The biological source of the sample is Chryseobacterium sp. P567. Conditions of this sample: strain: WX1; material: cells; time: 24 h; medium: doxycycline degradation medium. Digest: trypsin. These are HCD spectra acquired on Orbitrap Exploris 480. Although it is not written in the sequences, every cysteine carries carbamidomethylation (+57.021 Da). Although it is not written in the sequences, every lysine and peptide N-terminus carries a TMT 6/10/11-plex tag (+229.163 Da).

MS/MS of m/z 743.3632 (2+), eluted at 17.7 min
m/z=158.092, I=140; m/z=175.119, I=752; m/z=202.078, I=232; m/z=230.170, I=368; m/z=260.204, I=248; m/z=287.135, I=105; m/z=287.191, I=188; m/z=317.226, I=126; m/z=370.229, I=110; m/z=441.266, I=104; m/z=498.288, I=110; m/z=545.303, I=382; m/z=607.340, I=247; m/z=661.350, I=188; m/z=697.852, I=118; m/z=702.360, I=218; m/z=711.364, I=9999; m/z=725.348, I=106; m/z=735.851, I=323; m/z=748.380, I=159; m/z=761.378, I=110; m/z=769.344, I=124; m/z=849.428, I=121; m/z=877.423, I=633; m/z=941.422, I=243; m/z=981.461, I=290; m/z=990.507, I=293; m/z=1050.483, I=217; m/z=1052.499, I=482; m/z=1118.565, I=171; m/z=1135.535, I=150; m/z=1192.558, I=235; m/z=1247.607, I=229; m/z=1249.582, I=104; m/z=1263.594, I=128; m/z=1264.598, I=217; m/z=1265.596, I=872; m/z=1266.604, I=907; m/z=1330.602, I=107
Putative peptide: GM(ox)AGYSELQER, probability 90%
Molecular formula: C59[13C]4H101N16[15N]O22S; Monoisotopic mass: 1484.7132 Da; Precursor mass error: -0.9 ppm; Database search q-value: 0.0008; Measured neutral mass: 1484.712 Da; Order not shown by the fragments: G4-Y5, S6-E7, L8-E10
Matched peaks:
m/z=158.092, I=140 [y1-NH3+]; m/z=175.119, I=752 [y1+]; m/z=202.078, I=232 [none]; m/z=230.170, I=368 [cleaved tag]; m/z=260.204, I=248 [none]; m/z=287.135, I=105 [y2-NH3+]; m/z=287.191, I=188 [b1+]; m/z=317.226, I=126 [none]; m/z=370.229, I=110 [b2-CH4SO+]; m/z=441.266, I=104 [b3-CH4SO+]; m/z=498.288, I=110 [b4-CH4SO+]; m/z=545.303, I=382 [y4+]; m/z=607.340, I=247 [none]; m/z=661.350, I=188 [b5-CH4SO+]; m/z=697.852, I=118 [none]; m/z=702.360, I=218 [none]; m/z=711.364, I=9999 [precursor-CH4SO++]; m/z=725.348, I=106 [b5+]; m/z=735.851, I=323 [none]; m/z=748.380, I=159 [b6-CH4SO+]; m/z=761.378, I=110 [y6+]; m/z=769.344, I=124 [none]; m/z=849.428, I=121 [none]; m/z=877.423, I=633 [b7-CH4SO+]; m/z=941.422, I=243 [b7+]; m/z=981.461, I=290 [y8+]; m/z=990.507, I=293 [b8-CH4SO+]; m/z=1050.483, I=217 [none]; m/z=1052.499, I=482 [y9+]; m/z=1118.565, I=171 [b9-CH4SO+]; m/z=1135.535, I=150 [y10-CH4SO+]; m/z=1192.558, I=235 [none]; m/z=1247.607, I=229 [b10-CH4SO+]; m/z=1249.582, I=104 [none]; m/z=1263.594, I=128 [none]; m/z=1264.598, I=217 [none]; m/z=1265.596, I=872 [none]; m/z=1266.604, I=907 [none]; m/z=1330.602, I=107 [none]